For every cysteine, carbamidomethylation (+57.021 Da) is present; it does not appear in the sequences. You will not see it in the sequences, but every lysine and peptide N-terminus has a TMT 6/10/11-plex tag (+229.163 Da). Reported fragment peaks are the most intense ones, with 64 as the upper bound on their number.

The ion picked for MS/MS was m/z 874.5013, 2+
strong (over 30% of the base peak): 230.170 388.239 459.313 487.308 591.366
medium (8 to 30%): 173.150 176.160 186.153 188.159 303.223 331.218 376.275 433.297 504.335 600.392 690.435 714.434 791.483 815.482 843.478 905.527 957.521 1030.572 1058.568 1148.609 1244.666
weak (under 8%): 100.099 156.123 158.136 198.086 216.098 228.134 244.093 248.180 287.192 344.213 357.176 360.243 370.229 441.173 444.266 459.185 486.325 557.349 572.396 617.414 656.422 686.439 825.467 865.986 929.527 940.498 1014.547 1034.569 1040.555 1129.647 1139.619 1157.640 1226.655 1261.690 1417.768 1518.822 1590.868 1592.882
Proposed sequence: TGVLNENTVSAGK
Est. probability: 99%
Also possible: n/a
Modified residues: only the fixed ones
Intensity explained: 87%
Bonds covered: 12 of 12
Source protein: EH domain-binding protein 1 (EHBP1, Q8NDI1)
Location: 411-423
Species: Homo sapiens
Neutral mass: 1746.988 Da
Residues whose order the peaks leave open: none
Fragment ions: 376.28: y1, 433.30: y2, 504.34: y3, 591.37: y4, 690.44: y5, 791.48: y6, 905.53: y7, 1034.57: y8, 1148.61: y9, 1261.69: y10, 331.22: b1, 388.24: b2, 487.31: b3, 600.39: b4, 714.43: b5, 843.48: b6, 957.52: b7, 1058.57: b8, 1157.64: b9, 1244.67: b10, 486.33: y3-H2O, 370.23: b2-H2O, 825.47: b6-H2O, 940.50: b7-NH3, 1040.56: b8-H2O, 1139.62: b9-H2O, 1226.66: b10-H2O, 303.22: a1, 360.24: a2, 459.31: a3, 572.40: a4, 686.44: a5, 815.48: a6, 929.53: a7, 1030.57: a8, 1129.65: a9, 865.99: p-NH3 2+, 198.09: internal-NT-H2O, 216.10: internal-NT, 228.13: internal-LN, 244.09: internal-NE, 357.18: internal-LNE, 459.19: internal-NENT, 230.17: intact tag

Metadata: The analysed material came from Homo sapiens. Experimental condition: material: secretome (cell culture supernatant). Proteins were proteolysed with trypsin. Acquired on Q Exactive.